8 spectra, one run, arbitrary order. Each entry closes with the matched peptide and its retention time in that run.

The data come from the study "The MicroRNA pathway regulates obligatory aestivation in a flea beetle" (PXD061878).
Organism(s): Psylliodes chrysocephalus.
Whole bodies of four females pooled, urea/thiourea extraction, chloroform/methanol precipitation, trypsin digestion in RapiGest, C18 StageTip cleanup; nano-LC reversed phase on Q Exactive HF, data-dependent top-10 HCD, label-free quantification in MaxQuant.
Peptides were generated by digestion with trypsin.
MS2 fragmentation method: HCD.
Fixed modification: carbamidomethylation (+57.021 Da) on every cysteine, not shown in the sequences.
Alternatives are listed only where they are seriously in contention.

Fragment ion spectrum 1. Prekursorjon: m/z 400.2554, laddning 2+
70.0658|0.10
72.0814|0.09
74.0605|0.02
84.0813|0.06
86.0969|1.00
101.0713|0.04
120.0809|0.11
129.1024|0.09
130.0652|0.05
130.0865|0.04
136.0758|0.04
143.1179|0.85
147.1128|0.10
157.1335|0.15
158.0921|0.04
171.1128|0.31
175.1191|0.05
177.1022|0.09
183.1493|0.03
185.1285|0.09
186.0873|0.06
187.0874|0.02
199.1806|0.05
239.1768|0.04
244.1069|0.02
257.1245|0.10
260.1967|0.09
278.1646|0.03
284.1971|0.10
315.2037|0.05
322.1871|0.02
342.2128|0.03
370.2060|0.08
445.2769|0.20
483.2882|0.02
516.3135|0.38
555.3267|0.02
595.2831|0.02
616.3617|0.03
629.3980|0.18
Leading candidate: GLLAGQIK
Posterior probability: 0.99
Marked peaks:
147.11	y1
260.20	y2
445.28	y4
516.31	y5
629.40	y6
315.20	y6++
171.11	b2
284.20	b3
129.10	y1-H2O
130.09	y1-NH3
143.12	a2
157.13	int(LA-CO)
158.09	int(GQ-CO)
185.13	int(LA)
186.09	int(GQ)
257.12	int(AGQ)
370.21	int(LAGQ)
84.08	immonium K-NH3
86.10	immonium L/I
101.07	immonium Q
tR = 25.7 min

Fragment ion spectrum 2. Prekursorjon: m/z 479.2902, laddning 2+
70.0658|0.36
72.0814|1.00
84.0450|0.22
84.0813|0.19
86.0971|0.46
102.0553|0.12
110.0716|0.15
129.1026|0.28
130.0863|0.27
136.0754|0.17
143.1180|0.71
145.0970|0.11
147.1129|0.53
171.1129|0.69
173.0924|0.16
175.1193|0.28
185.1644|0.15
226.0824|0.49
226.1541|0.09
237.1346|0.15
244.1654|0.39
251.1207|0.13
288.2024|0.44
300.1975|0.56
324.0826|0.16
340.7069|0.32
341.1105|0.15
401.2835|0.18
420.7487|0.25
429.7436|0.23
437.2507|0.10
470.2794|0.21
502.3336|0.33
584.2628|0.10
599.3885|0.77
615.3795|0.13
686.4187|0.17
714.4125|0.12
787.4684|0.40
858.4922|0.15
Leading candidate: VATANQLLK
Posterior probability: 0.99
Marked peaks:
147.11	y1
615.38	y5
686.42	y6
787.47	y7
171.11	b2
129.10	y1-H2O
130.09	y1-NH3
420.75	y8-H2O++
143.12	a2
244.17	a3
470.28	prec-H2O++
145.10	int(AT-CO)
173.09	int(AT)
72.08	immonium V
84.05	immonium Q-NH3
84.08	immonium K-NH3
86.10	immonium L/I
tR = 22.7 min

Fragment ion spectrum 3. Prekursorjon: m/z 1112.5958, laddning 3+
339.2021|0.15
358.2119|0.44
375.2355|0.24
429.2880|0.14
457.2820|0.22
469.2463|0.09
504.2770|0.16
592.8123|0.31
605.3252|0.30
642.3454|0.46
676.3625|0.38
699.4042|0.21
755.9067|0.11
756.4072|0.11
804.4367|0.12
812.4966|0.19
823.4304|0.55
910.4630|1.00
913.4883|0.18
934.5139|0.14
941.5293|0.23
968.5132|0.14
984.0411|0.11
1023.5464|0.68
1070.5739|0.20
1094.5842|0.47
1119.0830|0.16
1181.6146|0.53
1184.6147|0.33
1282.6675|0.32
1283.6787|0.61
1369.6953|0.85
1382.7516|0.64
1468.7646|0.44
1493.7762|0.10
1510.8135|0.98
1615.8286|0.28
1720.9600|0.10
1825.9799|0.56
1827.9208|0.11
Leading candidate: KGAITDILEENVVQPLFVSTSALSFATETVR
Posterior probability: 0.99
Marked peaks:
375.24	y3
504.28	y4
605.33	y5
676.36	y6
823.43	y7
910.46	y8
1023.55	y9
1094.58	y10
1181.61	y11
1282.67	y12
1369.70	y13
1468.76	y14
1615.83	y15
1825.98	y17
913.49	y17++
699.40	b7
941.53	b9
1070.57	b10
1184.61	b11
592.81	b11++
1283.68	b12
642.35	b12++
1382.75	b13
1510.81	b14
755.91	b14++
804.44	b15++
1720.96	b16
934.51	b17++
984.04	b18++
358.21	y3-NH3
968.51	y18-H2O++
1493.78	b14-NH3
339.20	int(QPL)
457.28	int(PLFV)
756.41	b14++ iso1
tR = 87.4 min

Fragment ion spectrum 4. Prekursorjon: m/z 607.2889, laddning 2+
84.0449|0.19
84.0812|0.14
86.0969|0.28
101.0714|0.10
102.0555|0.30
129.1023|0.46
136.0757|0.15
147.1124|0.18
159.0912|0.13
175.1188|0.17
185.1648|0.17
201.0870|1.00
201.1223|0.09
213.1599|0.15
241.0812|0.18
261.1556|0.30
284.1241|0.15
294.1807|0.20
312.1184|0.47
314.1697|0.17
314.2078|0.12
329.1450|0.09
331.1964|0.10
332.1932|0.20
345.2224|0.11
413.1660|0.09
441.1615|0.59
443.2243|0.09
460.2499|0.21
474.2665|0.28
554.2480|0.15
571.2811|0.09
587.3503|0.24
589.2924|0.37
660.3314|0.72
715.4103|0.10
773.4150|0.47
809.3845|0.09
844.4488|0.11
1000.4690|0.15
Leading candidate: [Gln->pyro-Glu]-QEAELAEQANK
Posterior probability: 0.99
Marked peaks:
147.11	y1
261.16	y2
332.19	y3
460.25	y4
589.29	y5
660.33	y6
773.42	y7
241.08	b2
312.12	b3
441.16	b4
554.25	b5
129.10	y1-H2O
443.22	y4-NH3
571.28	y5-H2O
84.04	a1
284.12	a3
413.17	a4
201.09	int(EA)
314.17	int(AEL)
329.15	int(AEQ)
84.08	immonium K-NH3
86.10	immonium L/I
101.07	immonium Q
102.06	immonium E
Apparently also in the isolation window: LKGAYEEGQEQLEAVR/3 at m/z 607.31, with y1 175.12, y3 345.22, y4 474.27, y5 587.35, y6 715.41, y7 844.45
tR = 28.4 min

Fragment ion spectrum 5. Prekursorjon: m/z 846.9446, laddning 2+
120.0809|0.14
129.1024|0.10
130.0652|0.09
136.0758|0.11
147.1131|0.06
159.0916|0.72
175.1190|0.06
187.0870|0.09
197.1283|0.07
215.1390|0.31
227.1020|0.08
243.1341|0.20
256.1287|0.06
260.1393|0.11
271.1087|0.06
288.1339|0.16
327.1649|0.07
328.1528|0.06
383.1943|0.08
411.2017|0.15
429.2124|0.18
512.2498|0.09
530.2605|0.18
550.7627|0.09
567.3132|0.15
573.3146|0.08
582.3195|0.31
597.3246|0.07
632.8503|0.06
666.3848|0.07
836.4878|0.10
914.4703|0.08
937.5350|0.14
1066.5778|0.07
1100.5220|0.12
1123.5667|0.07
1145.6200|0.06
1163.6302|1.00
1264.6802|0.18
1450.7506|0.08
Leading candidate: EIWTPETGLVTATFK
Posterior probability: 0.99
Marked peaks:
147.11	y1
567.31	y5
666.38	y6
836.49	y8
937.54	y9
1066.58	y10
1163.63	y11
582.32	y11++
1264.68	y12
1450.75	y13
243.13	b2
429.21	b3
530.26	b4
129.10	y1-H2O
1145.62	y11-H2O
573.31	y11-H2O++
411.20	b3-H2O
512.25	b4-H2O
215.14	a2
227.10	int(PE)
260.14	int(WT-CO)
288.13	int(WT)
328.15	int(TPE)
597.32	int(PETGLV)
120.08	immonium F
159.09	immonium W
tR = 68.7 min

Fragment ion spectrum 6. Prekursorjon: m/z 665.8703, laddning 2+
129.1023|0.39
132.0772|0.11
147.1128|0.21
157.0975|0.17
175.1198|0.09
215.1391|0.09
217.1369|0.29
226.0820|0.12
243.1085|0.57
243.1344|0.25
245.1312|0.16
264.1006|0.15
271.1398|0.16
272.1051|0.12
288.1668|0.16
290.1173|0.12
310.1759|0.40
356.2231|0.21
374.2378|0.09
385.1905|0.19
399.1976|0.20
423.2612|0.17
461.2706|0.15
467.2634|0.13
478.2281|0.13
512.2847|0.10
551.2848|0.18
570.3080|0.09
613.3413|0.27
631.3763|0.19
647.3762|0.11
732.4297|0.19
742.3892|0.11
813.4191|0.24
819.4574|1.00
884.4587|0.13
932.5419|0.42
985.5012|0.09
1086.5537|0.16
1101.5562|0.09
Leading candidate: GVNQISTGLSGAVK
Posterior probability: 0.99
Marked peaks:
147.11	y1
374.24	y4
461.27	y5
631.38	y7
732.43	y8
819.46	y9
932.54	y10
157.10	b2
271.14	b3
399.20	b4
512.28	b5
129.10	a2
tR = 30.1 min

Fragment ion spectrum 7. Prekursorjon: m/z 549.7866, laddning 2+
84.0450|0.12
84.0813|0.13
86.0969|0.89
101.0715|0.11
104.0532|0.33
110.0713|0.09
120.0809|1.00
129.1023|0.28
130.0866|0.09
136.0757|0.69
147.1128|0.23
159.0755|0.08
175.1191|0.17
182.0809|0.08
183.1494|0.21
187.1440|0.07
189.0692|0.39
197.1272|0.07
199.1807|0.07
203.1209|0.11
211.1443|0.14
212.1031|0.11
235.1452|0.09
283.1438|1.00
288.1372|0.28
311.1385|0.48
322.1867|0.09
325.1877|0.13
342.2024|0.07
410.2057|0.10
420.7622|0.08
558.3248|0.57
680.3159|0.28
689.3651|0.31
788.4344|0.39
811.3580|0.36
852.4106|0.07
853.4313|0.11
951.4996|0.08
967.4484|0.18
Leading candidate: FYVMPNLSK
Posterior probability: 0.99
Marked peaks:
147.11	y1
558.32	y5
689.37	y6
788.43	y7
951.50	y8
311.14	b2
410.21	b3
129.10	y1-H2O
130.09	y1-NH3
283.14	a2
212.10	int(PN)
325.19	int(PNL)
84.08	immonium K-NH3
86.10	immonium L/I
104.05	immonium M
120.08	immonium F
136.08	immonium Y
tR = 43.3 min

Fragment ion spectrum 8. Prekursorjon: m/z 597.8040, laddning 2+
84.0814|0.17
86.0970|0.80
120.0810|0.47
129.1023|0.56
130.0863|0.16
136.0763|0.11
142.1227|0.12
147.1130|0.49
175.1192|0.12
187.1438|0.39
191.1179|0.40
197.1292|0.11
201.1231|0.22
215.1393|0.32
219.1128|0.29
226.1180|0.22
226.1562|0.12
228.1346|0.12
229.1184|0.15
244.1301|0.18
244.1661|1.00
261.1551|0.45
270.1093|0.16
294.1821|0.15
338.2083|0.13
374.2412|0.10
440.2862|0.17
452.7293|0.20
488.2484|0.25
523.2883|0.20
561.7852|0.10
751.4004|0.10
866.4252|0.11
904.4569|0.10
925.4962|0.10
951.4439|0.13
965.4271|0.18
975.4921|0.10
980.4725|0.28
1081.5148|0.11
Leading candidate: LTNDDIYNVK
Posterior probability: 0.98
Marked peaks:
147.11	y1
523.29	y4
751.40	y6
866.43	y7
980.47	y8
1081.51	y9
215.14	b2
129.10	y1-H2O
130.09	y1-NH3
197.13	b2-H2O
187.14	a2
84.08	immonium K-NH3
86.10	immonium L/I
136.08	immonium Y
tR = 26.1 min